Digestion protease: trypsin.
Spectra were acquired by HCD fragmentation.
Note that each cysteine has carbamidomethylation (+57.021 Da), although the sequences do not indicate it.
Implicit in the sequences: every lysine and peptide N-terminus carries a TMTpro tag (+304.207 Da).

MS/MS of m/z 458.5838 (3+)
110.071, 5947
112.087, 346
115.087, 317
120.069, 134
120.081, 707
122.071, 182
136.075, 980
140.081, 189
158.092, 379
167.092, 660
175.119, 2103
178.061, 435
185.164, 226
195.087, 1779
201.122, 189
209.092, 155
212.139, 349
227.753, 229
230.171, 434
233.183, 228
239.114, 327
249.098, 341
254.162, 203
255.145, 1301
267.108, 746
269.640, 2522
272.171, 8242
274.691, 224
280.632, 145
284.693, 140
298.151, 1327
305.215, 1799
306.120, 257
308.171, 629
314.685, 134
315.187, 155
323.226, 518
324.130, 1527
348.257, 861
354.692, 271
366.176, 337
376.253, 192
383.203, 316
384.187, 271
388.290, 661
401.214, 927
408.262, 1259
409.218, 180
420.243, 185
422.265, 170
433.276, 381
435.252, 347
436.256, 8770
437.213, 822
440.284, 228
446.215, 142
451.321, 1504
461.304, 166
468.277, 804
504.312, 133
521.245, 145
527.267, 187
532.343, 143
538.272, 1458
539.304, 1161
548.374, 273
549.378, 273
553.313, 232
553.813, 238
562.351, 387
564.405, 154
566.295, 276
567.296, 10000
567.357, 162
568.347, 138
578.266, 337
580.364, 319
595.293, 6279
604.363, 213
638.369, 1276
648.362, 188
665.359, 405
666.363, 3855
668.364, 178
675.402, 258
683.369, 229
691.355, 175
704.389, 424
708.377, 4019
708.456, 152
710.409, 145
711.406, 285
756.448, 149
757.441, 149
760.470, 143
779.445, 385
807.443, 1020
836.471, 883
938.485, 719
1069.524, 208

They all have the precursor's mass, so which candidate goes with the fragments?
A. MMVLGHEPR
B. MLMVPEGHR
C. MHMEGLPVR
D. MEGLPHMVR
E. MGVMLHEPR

MMVLGHEPR, labeled A.

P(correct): 0.99
Peak identities: {"b2": 567.296, "b1": 436.256, "y2": 272.171, "y5": 595.293, "Imm-H": 110.071, "y6": 708.377, "b3": 666.363, "y4(2+)": 269.640, "y1": 175.119, "tag ion": 305.215, "internal GH": 195.087, "internal GHE": 324.130, "y4": 538.272, "y5(2+)": 298.151, "y2-NH3": 255.145, "a3": 638.369, "a1": 408.262, "a2": 539.304, "y7": 807.443, "y3": 401.214, "b5": 836.471, "internal LGHE": 437.213, "internal HE": 267.108, "y8": 938.485, "internal GH-CO": 167.092, "internal LGH": 308.171, "b4": 779.445, "y1-NH3": 158.092, "Imm-R-NH3": 112.087, "internal HE-H2O": 249.098, "y5-NH3": 578.266, "internal HE-CO": 239.114, "y3-H2O": 383.203, "y6(2+)": 354.692, "y3-NH3": 384.187, "internal GHE-H2O": 306.120, "y2-H2O": 254.162, "y6-NH3": 691.355, "y4-NH3": 521.245}